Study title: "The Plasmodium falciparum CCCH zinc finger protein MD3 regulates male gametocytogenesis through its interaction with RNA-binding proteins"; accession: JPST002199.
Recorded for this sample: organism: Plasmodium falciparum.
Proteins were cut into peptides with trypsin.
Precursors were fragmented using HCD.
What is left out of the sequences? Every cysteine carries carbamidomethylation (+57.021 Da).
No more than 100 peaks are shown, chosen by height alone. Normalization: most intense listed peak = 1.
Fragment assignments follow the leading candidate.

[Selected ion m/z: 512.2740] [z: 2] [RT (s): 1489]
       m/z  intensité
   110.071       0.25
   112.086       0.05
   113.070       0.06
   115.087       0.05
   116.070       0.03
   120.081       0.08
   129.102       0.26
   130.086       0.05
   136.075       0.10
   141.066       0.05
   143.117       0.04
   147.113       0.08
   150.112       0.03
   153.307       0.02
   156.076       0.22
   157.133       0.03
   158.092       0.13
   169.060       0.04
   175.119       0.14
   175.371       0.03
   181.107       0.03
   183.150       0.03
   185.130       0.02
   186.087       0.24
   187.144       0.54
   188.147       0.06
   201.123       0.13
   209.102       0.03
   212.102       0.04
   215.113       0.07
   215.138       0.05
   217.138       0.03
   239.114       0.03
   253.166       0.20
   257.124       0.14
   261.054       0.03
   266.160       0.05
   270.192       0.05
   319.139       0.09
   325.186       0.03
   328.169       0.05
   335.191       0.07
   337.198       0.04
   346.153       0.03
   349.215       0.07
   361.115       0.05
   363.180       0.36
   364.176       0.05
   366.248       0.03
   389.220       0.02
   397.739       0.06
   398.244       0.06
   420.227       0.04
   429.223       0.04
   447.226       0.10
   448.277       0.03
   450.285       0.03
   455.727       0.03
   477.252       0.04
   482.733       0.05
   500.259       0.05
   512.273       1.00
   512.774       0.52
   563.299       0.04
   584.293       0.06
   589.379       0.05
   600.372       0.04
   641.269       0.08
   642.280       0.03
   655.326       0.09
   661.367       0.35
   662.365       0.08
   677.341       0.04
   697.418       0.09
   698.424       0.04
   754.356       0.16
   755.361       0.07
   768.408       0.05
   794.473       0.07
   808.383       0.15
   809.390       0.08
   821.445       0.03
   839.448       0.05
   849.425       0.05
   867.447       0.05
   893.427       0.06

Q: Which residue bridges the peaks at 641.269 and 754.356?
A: gap=113.087; residue=leucine or isoleucine (L/I); residue mass=113.084

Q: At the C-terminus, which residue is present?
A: It is arginine (R).

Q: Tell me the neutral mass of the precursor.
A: M = (m/z − 1.00728) × 2 = 1022.533 Da.

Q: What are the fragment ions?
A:
* 112.09 = imm R-NH3
* 136.08 = imm Y
* 158.09 = y1-NH3
* 175.12 = y1
* 215.11 = y2-NH3
* 253.17 = b2-NH3
* 270.19 = b2
* 346.15 = y3-NH3
* 363.18 = y3
* 366.25 = b3-NH3
* 447.23 = y7-NH3^2
* 455.73 = y7^2
* 512.27 = precursor^2
* 512.77 = precursor^2 iso1
* 641.27 = y5
* 661.37 = b5
* 662.37 = b5 iso1
* 754.36 = y6
* 755.36 = y6 iso1
* 849.43 = b7
* 893.43 = y7-NH3

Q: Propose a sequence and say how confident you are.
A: IRIYDMGR
Confidence: confident
Runners-up: none